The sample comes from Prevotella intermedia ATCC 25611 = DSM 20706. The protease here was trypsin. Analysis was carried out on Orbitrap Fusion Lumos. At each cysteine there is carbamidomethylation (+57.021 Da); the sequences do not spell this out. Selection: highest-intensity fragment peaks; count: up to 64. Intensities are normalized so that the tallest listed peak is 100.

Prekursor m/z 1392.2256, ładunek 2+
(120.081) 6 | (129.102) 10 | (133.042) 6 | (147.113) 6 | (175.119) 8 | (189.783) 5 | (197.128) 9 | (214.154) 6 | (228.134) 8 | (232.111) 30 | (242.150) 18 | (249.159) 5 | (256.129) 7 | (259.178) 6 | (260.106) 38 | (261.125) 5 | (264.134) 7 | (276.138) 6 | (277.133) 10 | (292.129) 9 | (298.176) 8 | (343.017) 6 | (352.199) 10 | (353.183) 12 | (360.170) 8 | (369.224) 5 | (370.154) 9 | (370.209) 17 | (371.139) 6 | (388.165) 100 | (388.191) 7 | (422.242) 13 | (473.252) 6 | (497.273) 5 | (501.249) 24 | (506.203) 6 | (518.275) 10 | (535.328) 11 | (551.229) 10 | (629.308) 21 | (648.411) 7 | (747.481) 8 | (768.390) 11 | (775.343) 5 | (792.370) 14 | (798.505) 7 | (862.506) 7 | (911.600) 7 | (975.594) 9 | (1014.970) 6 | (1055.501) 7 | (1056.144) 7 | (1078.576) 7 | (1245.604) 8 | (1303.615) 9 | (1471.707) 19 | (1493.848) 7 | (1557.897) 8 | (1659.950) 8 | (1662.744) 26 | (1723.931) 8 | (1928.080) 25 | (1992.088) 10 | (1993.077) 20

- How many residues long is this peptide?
  25 amino acid residues.

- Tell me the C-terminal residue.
  Lysine, i.e. K.

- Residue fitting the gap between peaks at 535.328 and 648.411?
  Observed 113.083, residue mass 113.084, matched to leucine or isoleucine (L/I).

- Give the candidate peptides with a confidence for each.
  CVQIQYPTATGAGFNSIIDVLLM[+15.9949]KK (0.99)

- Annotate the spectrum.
  147.113 [y1+], 422.242 [y3+], 535.328 [y4+], 648.411 [y5+], 747.481 [y6+], 862.506 [y7+], 975.594 [y8+], 1493.848 [y13+], 1992.088 [y19+], 260.106 [b2+], 388.165 [b3+], 501.249 [b4+], 629.308 [b5+], 792.370 [b6+], 129.102 [y1-H2O+], 798.505 [y7-CH4SO+], 1557.897 [y15-CH4SO+], 1928.080 [y19-CH4SO+], 370.154 [b3-H2O+], 371.139 [b3-NH3+], 775.343 [b6-NH3+], 133.042 [a1+], 232.111 [a2+], 360.170 [a3+], 473.252 [a4+], 214.154 [internal QI-CO], 228.134 [internal VQ], 242.150 [internal QI], 261.125 [internal YP], 264.134 [internal QY-CO], 276.138 [internal M[+15.9949]K], 292.129 [internal QY], 370.209 [internal QIQ], 120.081 [Imm-F], 1993.077 [y19+ isotope]